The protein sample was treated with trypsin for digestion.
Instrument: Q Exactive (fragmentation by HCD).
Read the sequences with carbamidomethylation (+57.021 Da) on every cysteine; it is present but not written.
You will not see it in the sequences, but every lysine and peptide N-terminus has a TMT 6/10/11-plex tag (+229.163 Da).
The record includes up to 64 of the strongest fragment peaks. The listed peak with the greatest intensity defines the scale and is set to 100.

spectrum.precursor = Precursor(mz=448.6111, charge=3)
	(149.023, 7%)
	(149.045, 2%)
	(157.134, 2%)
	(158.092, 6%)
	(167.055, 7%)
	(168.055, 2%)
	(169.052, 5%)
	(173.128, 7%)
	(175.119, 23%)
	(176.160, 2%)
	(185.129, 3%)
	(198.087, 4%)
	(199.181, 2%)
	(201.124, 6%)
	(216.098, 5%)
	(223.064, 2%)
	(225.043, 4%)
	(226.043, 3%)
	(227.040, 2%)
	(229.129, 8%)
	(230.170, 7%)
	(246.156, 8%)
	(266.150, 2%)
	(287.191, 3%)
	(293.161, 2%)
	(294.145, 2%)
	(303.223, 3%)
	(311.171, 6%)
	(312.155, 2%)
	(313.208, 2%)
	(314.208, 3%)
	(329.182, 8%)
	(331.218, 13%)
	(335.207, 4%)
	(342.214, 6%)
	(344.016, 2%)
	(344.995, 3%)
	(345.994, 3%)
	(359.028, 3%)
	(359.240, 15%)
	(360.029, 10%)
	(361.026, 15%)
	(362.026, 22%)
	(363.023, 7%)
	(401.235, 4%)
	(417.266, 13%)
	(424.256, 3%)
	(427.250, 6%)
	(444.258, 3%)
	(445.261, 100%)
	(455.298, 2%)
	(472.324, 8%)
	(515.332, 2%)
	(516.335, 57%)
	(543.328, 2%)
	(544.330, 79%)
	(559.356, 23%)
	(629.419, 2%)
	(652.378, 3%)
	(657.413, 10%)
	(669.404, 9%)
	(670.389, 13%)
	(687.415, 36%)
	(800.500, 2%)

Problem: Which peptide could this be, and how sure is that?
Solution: TNVIQSLLAR
Probability correct: 0.99

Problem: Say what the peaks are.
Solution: 175.119 = y1 | 246.156 = y2 | 359.240 = y3 | 472.324 = y4 | 559.356 = y5 | 687.415 = y6 | 800.500 = y7 | 331.218 = b1 | 445.261 = b2 | 544.330 = b3 | 657.413 = b4 | 158.092 = y1-NH3 | 229.129 = y2-NH3 | 342.214 = y3-NH3 | 455.298 = y4-NH3 | 669.404 = y6-H2O | 670.389 = y6-NH3 | 335.207 = y6-H2O²⁺ | 427.250 = b2-H2O | 303.223 = a1 | 417.266 = a2 | 516.335 = a3 | 629.419 = a4 | 157.134 = internal LA-CO | 173.128 = internal SL-CO | 185.129 = internal LA | 198.087 = internal QS-H2O | 201.124 = internal SL | 216.098 = internal QS | 311.171 = internal IQS-H2O | 314.208 = internal SLL | 329.182 = internal IQS | 230.170 = whole tag